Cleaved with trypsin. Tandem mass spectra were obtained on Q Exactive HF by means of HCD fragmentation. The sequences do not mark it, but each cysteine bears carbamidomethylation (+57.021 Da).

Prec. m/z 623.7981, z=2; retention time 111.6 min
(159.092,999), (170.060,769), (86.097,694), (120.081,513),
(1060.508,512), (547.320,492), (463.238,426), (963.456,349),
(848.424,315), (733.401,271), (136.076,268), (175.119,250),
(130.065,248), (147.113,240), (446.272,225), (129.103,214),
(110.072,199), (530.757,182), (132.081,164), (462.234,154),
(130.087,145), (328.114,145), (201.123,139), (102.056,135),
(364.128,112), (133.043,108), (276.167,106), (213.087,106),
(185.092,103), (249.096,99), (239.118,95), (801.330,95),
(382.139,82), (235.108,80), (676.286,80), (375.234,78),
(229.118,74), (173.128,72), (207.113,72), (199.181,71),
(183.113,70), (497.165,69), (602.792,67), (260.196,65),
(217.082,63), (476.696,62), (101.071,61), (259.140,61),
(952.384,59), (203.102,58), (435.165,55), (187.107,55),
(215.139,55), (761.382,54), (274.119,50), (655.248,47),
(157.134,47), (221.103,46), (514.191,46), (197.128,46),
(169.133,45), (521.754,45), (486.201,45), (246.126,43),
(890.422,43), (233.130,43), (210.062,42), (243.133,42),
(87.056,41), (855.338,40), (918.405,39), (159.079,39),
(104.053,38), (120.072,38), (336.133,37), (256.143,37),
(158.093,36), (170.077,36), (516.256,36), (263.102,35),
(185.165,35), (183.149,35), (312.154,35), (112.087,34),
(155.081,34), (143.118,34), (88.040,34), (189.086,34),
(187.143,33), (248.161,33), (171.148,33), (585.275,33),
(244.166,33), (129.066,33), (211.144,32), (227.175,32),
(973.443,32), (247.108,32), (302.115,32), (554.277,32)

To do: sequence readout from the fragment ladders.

Precursor record: m/z 623.7981 | charge 2+ | neutral mass 1245.582 Da.

The y-ion series, read from the C-terminus, with a start of 19.018 (water plus a proton):
y1 175.119: +156.101 = R
y2 276.167: +101.048 = T
y3 375.234: +99.067 = V
y4 446.272: +71.038 = A
y5 547.320: +101.048 = T
y6 733.401: +186.081 = W
y7 848.424: +115.023 = D
y8 963.456: +115.032 = D
y9 1060.508: +97.052 = P
Last y ion to whole peptide (MH+): 186.08 = W

Match = WPDDWTAVTR, mass (calc.) = 1245.578 Da.

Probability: 99%
Peaks accounted for:
| m/z | ion |
|---|---|
| 88.040 | immonium D |
| 112.087 | immonium R-NH3 |
| 158.093 | y1-NH3 |
| 159.092 | immonium W |
| 175.119 | y1 |
| 256.143 | a2 |
| 259.140 | y2-NH3 |
| 276.167 | y2 |
| 328.114 | int PDD |
| 375.234 | y3 |
| 446.272 | y4 |
| 486.201 | a4 |
| 514.191 | b4 |
| 521.754 | y9-H2O++ |
| 530.757 | y9++ |
| 547.320 | y5 |
| 733.401 | y6 |
| 848.424 | y7 |
| 963.456 | y8 |
| 1060.508 | y9 |